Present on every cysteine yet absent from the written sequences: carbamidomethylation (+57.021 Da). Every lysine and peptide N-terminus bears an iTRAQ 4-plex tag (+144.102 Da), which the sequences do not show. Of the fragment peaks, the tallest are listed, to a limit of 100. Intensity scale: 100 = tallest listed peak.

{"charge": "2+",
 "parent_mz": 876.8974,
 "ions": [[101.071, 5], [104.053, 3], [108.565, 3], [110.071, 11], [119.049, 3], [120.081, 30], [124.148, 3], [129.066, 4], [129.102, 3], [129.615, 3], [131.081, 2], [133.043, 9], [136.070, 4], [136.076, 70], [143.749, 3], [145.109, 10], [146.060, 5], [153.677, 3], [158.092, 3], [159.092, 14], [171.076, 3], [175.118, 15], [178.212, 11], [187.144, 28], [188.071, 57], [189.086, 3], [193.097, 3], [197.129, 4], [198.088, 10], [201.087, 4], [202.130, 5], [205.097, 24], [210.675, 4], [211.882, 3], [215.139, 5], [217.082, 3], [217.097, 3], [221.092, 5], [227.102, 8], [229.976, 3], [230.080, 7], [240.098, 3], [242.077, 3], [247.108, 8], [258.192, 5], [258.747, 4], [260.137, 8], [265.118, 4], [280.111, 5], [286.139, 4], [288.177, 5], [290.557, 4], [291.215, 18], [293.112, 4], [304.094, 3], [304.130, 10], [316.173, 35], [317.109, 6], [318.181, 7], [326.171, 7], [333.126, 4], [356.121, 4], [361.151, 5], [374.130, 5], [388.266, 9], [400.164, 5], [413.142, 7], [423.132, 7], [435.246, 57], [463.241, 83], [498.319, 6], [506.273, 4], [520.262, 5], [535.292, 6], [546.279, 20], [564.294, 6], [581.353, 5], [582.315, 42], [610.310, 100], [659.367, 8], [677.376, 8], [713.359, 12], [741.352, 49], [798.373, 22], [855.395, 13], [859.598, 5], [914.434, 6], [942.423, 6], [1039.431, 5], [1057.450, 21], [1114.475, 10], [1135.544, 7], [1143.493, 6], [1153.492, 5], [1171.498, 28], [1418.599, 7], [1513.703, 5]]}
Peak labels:
immonium M: 104.05
immonium F: 120.08
immonium Y: 136.08
cleaved tag: 145.11
immonium W: 159.09
int. TI-CO: 187.14
int. GY-CO: 193.10
int. TI-H2O: 197.13
b1: 202.13
y1: 205.10
int. TI: 215.14
int. GY: 221.09
int. YT-H2O: 247.11
int. YT: 265.12
a2: 288.18
b2: 316.17
int. GGSD: 317.11
y2: 318.18
a3: 435.25
b3: 463.24
a4: 582.32
b4: 610.31
a5: 713.36
b5: 741.35
b6: 798.37
b7: 855.40
a8: 914.43
b8: 942.42
b9-H2O: 1039.43
b9: 1057.45
b10: 1114.48
a11: 1143.49
b11-H2O: 1153.49
b11: 1171.50
Best match: GNFFMGGSDGGYTIW (prob. 99%)
Formula: C78[13C]3H109N18[15N]O23S | Theoretical neutral mass: 1751.7735 Da | Mass error: +3.8 ppm | Source protein: DAZ-associated protein 2 (Dazap2, Q9DCP9) | Protein positions: 154-168 | Measured neutral mass: 1751.780 Da

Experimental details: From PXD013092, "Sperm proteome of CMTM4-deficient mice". The sample derives from Mus musculus. Sample details: material: sperm; itraq mix: Cmtm4 knockout and wild type. Enzymatic digestion was performed using trypsin. Note that the instrument was Q Exactive.